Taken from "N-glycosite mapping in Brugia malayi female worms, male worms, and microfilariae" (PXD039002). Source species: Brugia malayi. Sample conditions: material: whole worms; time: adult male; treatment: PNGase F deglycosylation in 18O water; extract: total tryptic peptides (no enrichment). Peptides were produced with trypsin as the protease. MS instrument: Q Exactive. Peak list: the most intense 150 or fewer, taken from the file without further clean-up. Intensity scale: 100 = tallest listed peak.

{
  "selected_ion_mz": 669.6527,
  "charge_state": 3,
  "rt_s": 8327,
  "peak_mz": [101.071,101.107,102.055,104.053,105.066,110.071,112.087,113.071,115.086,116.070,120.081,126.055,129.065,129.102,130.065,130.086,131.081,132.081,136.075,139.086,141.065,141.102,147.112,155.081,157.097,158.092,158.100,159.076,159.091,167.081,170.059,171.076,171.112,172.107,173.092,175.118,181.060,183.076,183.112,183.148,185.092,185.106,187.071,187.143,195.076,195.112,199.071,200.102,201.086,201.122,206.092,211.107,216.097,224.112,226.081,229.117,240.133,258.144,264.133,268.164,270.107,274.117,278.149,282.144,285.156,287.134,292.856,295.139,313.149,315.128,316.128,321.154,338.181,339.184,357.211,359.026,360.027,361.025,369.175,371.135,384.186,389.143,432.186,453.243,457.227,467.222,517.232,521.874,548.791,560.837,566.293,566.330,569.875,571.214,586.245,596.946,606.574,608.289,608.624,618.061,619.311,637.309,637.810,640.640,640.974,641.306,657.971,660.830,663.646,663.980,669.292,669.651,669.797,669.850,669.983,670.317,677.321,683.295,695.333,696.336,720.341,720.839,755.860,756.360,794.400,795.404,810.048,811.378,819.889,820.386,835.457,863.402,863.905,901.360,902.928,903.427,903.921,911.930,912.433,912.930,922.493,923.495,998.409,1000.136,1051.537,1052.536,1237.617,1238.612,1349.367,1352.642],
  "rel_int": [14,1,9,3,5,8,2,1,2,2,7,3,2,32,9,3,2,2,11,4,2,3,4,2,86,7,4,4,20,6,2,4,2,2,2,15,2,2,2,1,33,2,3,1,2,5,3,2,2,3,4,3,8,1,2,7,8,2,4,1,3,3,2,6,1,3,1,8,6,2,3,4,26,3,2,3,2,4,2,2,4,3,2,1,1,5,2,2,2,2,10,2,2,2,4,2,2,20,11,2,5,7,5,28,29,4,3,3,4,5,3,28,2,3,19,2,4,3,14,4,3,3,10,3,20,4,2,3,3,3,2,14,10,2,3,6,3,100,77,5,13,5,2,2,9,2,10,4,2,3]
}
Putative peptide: SPPSQASDWEKVEVEYR
Reliability: 99%
PTMs: none | Chemical formula: C88H131N23O31 | Precursor mass error: -0.9 ppm | Share of listed intensity explained: 80% | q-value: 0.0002 | Precursor neutral mass: 2005.936 Da | Residues whose order the peaks leave open: none
Annotated peaks:
175.118,y1
338.181,y2
467.222,y3
566.293,y4
695.333,y5
794.400,y6
922.493,y7
1051.537,y8
1237.617,y9
619.311,y9(2+)
1352.642,y10
720.341,y11(2+)
755.860,y12(2+)
819.889,y13(2+)
863.402,y14(2+)
911.930,y15(2+)
608.289,y15(3+)
640.640,y16(3+)
185.092,b2
282.144,b3
369.175,b4
158.092,y1-17
321.154,y2-17
677.321,y5-18
453.243,y7-17(2+)
811.378,y13-17(2+)
902.928,y15-18(2+)
167.081,b2-18
264.133,b3-18
157.097,a2
663.646,prec-18(3+)
669.651,prec(3+)
131.081,internal AS-28
141.065,internal AS-18
159.076,internal AS
172.107,internal QA-28
195.112,internal PP
200.102,internal QA
201.122,internal VE-28
211.107,internal VE-18
216.097,internal SQ
229.117,internal VE
240.133,internal EK-18
258.144,internal EK
287.134,internal SQA
295.139,internal PSQ-18
313.149,internal PSQ
316.128,internal WE
357.211,internal EKV
371.135,internal SDW-18
384.186,internal PSQA
389.143,internal SDW
457.227,internal VEVE
586.245,internal PSQASD
101.071,imm. Q
101.107,imm. K
102.055,imm. E
112.087,imm. R-17
136.075,imm. Y
159.091,imm. W
158.100,a2 isotope
339.184,y2 isotope
608.624,y15(3+) isotope
640.974,y16(3+) isotope
641.306,y16(3+) 2nd isotope
663.980,prec-18(3+) isotope
669.983,prec(3+) isotope
670.317,prec(3+) 2nd isotope
696.336,y5 isotope
720.839,y11(2+) isotope
756.360,y12(2+) isotope
795.404,y6 isotope
820.386,y13(2+) isotope
863.905,y14(2+) isotope
903.427,y15-18(2+) isotope
912.433,y15(2+) isotope
912.930,y15(2+) 2nd isotope
923.495,y7 isotope
1052.536,y8 isotope
1238.612,y9 isotope